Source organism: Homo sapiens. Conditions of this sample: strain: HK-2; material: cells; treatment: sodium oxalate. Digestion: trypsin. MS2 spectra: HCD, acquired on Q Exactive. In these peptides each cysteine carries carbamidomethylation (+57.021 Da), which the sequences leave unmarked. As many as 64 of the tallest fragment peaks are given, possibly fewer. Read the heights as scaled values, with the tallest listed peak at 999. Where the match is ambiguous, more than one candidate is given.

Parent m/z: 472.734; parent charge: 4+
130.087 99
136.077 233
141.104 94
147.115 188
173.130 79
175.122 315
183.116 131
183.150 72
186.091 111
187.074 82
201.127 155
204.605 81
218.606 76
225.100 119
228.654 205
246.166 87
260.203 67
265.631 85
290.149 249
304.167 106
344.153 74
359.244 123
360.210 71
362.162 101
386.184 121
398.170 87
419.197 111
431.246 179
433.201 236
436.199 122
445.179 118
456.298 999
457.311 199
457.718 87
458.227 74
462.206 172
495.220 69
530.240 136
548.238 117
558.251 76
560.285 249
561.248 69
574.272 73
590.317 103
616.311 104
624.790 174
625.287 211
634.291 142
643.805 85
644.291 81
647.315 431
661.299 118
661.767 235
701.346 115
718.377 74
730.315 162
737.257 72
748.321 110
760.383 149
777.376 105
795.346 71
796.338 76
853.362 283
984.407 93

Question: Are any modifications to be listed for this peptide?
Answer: No, none to report.

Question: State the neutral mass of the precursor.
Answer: Applying (m/z − 1.00728) × 4 yields 1886.907 Da.

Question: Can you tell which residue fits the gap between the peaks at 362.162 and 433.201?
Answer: They sit 71.039 apart, and that matches alanine (A) (residue mass 71.037).

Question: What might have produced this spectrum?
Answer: SHHAPMSPGSSGGGGQPLAR
Confidence in the match: almost certain
Other candidates: -

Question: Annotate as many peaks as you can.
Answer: 175.122 (y_1 +R) | 359.244 (y_3 +LA) | 456.298 (y_4 +P) | 228.654 (y_4++) | 225.100 (b_2 +SH) | 362.162 (b_3 +H) | 433.201 (b_4 +A) | 265.631 (b_5++ +P) | 661.299 (b_6 +M) | 748.321 (b_7 +S) | 495.220 (b_10++ +PGS) | 344.153 (b_3-H2O) | 730.315 (b_7-H2O) | 558.251 (b_12-H2O++)

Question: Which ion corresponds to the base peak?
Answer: m/z 456.298 is identified as y_4, representing the last 4 residues (PLAR), charge 1+.

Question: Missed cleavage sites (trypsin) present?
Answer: No site was missed.

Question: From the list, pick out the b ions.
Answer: b2, b3, b4, b5, b6, b7 and b10.

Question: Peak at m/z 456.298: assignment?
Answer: Assignment for m/z 456.298: y_4, i.e. the last 4 residues (PLAR), charge 1+.